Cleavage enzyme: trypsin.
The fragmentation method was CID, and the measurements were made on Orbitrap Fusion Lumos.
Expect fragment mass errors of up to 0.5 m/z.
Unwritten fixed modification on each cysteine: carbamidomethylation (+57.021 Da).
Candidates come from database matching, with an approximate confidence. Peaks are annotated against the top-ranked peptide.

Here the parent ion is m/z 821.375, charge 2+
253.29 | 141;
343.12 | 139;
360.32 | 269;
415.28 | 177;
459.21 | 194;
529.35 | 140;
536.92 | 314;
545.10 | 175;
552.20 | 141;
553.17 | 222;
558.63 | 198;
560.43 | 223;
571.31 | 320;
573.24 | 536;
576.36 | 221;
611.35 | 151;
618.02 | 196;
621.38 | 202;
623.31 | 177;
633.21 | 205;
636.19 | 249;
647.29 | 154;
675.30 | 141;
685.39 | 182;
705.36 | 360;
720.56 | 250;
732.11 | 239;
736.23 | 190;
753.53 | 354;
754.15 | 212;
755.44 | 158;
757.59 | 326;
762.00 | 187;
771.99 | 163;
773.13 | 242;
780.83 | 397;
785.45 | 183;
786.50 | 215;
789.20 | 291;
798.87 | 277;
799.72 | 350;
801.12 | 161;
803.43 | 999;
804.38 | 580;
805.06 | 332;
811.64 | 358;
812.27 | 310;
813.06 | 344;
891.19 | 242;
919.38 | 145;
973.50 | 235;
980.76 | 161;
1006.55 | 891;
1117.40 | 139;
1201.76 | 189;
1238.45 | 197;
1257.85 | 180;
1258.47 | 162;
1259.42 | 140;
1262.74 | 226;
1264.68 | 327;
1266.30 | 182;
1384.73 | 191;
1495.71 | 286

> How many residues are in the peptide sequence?
The peptide has 15 residues.

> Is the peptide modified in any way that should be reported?
Yes, the peptide is modified: oxidation on M10.

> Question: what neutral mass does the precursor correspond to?
The value is 1640.735 Da, the product of (m/z − 1.00728) and 2.

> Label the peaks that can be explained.
360.32 y3
459.21 y4
573.24 y5
720.56 y6
1006.55 y9
705.36 y13++
636.19 b6
1495.71 b14
675.30 b7-H2O
812.27 precursor-H2O++

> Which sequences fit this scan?
MTMSGQGQTM(+15.99)NVNVK
Match confidence: high, 99%
Other candidates: n/a

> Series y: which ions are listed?
y3, y4, y5, y6, y9 and y13.